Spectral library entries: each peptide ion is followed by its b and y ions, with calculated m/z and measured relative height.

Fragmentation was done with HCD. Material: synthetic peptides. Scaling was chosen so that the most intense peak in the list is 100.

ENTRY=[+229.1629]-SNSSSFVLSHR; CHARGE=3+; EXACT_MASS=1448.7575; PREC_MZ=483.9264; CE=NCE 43
# MZ	abundance [%]	Annotation
175.119	100	y1
312.178	9	y2
317.202	21	b1
399.210	44	y3
431.245	31	b2
512.294	54	y4
518.277	30	b3
605.309	30	b4
692.341	38	b5
758.431	11	y6
839.410	13	b6
END

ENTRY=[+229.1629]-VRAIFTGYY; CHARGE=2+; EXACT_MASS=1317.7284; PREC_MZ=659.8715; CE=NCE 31
# MZ	abundance [%]	Annotation
182.081	33	y1
329.239	5	b1
335.234	6	b4(2+)
345.145	21	y2
402.166	2	y3
408.768	10	b5(2+)
459.292	12	b6(2+)
485.340	4	b2
487.803	60	b7(2+)
503.214	2	y4
556.377	2	b3
569.335	100	b8(2+)
650.282	2	y5
669.461	8	b4
816.529	11	b5
917.577	9	b6
974.598	65	b7
990.504	5	y8
1137.662	24	b8
END

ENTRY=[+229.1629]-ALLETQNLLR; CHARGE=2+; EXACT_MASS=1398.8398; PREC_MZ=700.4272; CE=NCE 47
# MZ	abundance [%]	Annotation
175.119	97	y1
288.203	13	y2
301.207	100	b1
401.287	10	y3
414.291	90	b2
515.330	7	y4
527.375	64	b3
643.389	4	y5
656.418	61	b4
744.436	15	y6
757.466	19	b5
873.479	6	y7
885.524	11	b6
986.563	4	y8
999.567	7	b7
1099.647	5	y9
END

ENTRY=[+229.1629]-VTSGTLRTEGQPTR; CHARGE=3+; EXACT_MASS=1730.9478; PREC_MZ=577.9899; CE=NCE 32
# MZ	abundance [%]	Annotation
175.119	100	y1
558.299	50	y5
587.835	50	b9(2+)
680.375	100	b11(2+)
702.365	50	y13(2+)
779.425	50	b13(2+)
END

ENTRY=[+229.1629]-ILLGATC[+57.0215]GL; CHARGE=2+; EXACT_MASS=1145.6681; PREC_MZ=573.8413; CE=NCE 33
# MZ	abundance [%]	Annotation
132.102	17	y1
189.123	30	y2
343.254	20	b1
349.154	41	y3
450.202	7	y4
456.338	26	b2
569.422	40	b3
626.444	75	b4
697.481	100	b5
798.529	59	b6
958.559	14	b7
1015.581	16	b8
END

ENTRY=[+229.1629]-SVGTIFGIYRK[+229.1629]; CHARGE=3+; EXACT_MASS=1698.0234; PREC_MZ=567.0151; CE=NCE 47
# MZ	abundance [%]	Annotation
266.692	3	y2(2+)
317.202	65	b1
348.224	2	y3(2+)
376.276	88	y1
404.766	1	y4(2+)
416.271	29	b2
433.276	2	y5(2+)
473.292	54	b3
506.811	4	y6(2+)
532.377	3	y2
563.353	2	y7(2+)
574.340	100	b4
613.877	2	y8(2+)
642.387	6	y9(2+)
662.385	3	b10(2+)
687.424	40	b5
691.922	4	y10(2+)
695.440	4	y3
808.524	1	y4
834.492	11	b6
865.546	8	y5
891.514	22	b7
1004.598	3	b8
1012.614	12	y6
1125.698	5	y7
1167.661	3	b9
1226.746	4	y8
1283.767	6	y9
END

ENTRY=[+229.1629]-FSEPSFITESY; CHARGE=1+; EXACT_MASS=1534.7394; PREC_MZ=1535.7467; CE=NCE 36
# MZ	abundance [%]	Annotation
269.113	4	y2
377.239	52	b1
464.271	66	b2
593.313	100	b3
690.366	16	b4
777.398	47	b5
924.466	43	b6
1037.551	22	b7
1138.598	7	b8
1267.641	7	b9
END

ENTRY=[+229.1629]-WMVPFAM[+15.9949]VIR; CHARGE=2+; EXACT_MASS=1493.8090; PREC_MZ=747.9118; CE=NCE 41
# MZ	abundance [%]	Annotation
175.119	58	y1
288.203	24	y2
387.271	12	y3
416.250	68	b1
547.290	92	b2
646.358	100	b3
743.411	5	b4
849.465	2	y7
890.480	16	b5
961.517	15	b6
1108.552	1	b7
END

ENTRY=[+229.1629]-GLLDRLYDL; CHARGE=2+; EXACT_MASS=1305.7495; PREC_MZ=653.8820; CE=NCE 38
# MZ	abundance [%]	Annotation
132.102	3	y1
247.129	9	y2
287.192	7	b1
392.748	31	b5(2+)
400.276	14	b2
410.192	2	y3
449.290	6	b6(2+)
513.360	17	b3
530.821	15	b7(2+)
588.335	100	b8(2+)
628.387	29	b4
679.377	20	y5
794.404	2	y6
907.488	3	y7
END